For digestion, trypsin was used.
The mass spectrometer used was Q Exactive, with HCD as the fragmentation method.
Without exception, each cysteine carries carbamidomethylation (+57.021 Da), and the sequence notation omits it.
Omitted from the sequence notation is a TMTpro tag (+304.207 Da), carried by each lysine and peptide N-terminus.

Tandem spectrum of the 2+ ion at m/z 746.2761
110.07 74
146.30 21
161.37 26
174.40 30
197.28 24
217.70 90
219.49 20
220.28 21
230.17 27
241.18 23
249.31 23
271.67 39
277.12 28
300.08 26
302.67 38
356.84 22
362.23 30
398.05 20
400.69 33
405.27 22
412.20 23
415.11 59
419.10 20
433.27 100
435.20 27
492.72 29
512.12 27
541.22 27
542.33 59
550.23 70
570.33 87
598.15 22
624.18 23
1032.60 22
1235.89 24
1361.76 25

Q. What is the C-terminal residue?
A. It is phenylalanine (F).

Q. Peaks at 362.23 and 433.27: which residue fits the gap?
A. The match is alanine (A): gap 71.04, residue mass 71.04.

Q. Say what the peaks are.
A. 110.07 (Imm-H), 277.12 (y2-H2O), 362.23 (b1), 400.69 (b5^2), 405.27 (a2), 433.27 (b2), 435.20 (b6-H3PO4^2), 492.72 (b7-H3PO4^2), 542.33 (a3), 550.23 (b8-H3PO4^2), 570.33 (b3)

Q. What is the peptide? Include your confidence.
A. {"GAHDDS(ph)DDEF": 0.99}